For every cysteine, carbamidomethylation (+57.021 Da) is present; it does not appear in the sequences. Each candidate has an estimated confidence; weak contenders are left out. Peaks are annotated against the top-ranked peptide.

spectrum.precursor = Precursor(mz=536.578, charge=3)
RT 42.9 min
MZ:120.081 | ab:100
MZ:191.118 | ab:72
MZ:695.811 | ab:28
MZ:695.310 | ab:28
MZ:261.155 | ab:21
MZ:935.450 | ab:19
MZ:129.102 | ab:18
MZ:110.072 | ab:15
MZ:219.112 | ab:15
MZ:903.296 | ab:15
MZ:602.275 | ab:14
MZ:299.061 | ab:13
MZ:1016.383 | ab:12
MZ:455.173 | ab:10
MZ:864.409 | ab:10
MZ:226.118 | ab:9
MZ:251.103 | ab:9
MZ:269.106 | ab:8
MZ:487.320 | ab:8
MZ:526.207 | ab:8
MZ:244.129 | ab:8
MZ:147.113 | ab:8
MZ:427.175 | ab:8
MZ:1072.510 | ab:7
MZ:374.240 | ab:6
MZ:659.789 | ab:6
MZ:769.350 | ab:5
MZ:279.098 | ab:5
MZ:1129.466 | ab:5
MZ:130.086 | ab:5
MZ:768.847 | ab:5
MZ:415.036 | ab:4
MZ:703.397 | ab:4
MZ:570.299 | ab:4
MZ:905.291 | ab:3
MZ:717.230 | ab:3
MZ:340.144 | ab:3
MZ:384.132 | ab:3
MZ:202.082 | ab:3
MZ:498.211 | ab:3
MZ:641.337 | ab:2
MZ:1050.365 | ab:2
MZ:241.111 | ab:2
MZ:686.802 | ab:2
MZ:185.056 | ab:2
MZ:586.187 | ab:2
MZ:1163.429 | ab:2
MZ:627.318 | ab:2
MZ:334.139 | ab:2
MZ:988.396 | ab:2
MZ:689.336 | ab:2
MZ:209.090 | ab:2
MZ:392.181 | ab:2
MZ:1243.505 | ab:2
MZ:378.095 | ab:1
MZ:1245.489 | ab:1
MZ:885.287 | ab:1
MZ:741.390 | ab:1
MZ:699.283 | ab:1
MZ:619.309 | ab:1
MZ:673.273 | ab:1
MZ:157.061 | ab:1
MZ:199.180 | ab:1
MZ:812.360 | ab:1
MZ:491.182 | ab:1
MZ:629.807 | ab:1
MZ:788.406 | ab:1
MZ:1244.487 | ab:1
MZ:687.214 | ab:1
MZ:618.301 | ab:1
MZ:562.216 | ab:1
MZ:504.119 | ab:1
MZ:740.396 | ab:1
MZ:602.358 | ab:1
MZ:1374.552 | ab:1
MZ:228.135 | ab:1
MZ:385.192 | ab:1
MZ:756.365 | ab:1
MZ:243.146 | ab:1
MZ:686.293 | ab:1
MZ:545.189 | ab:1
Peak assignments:
147.113: y1
864.409: y7
935.450: y8
1072.510: y9
602.275: y10^2
659.789: y11^2
695.310: y12^2
768.847: y13^2
219.112: b2
673.273: b6
129.102: y1-18
130.086: y1-17
244.129: y2-18
686.293: y12-18^2
686.802: y12-17^2
191.118: a2
241.111: int. MH-28
269.106: int. MH
334.139: int. FAD
340.144: int. MHA
384.132: int. DMH
455.173: int. ADMH
110.072: immonium H
120.081: immonium F
695.811: y12^2 M+1
769.350: y13^2 M+1
Leading candidate: AFADMHACTDLLN(deam)K
Estimated probability: 99%
Modified residues: deamidation on N13
Intensity explained: 67%

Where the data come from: The sample analysed here came from Homo sapiens. Peptides were produced with trypsin as the protease. The peptide ions were fragmented by HCD.